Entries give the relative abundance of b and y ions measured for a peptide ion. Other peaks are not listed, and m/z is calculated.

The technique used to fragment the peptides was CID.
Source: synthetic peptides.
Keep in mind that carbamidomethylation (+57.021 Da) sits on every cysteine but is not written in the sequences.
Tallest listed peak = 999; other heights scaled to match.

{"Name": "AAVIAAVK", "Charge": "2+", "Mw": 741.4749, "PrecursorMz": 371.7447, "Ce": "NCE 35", "mz_values": [143.081,147.113,242.150,246.181,300.708,317.218,336.226,355.234,388.255,426.271,497.308,501.340,596.377,600.408,671.445], "intensity_values": [250,30,170,20,340,40,20,80,160,30,20,490,40,999,30], "ann": ["b2","y1","b3","y2","y6++","y3","y7++","b4","y4","b5","b6","y5","b7","y6","y7"]}

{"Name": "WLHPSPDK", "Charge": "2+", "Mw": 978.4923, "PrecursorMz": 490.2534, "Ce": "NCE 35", "mz_values": [147.113,272.142,300.171,340.672,359.193,359.687,397.214,437.230,446.225,534.282,543.277,621.314,680.336,793.420,833.394], "intensity_values": [30,430,210,859,80,20,50,759,80,30,999,40,899,50,140], "ann": ["y1","y5++","b2","y6++","y3","b6++","y7++","b3","y4","b4","y5","b5","y6","y7","b7"]}

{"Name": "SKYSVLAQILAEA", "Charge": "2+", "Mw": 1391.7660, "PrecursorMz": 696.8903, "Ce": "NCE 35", "mz_values": [216.134,219.098,290.135,339.695,379.198,403.219,439.243,466.230,495.785,516.303,552.327,565.298,587.845,644.361,652.366,653.374,678.382,715.398,749.419,828.483,877.478,927.551,990.562,1014.583,1103.646,1174.683,1177.646], "intensity_values": [30,70,160,10,30,200,20,100,40,230,80,649,240,849,519,519,999,360,729,480,440,90,569,30,809,819,130], "ann": ["b2","y2","y3","b6++","b3","y4","b8++","b4","b9++","y5","b10++","b5","b11++","y6","b12++","y12++","b6","y7","b7","y8","b8","y9","b9","y10","b10","b11","y11"]}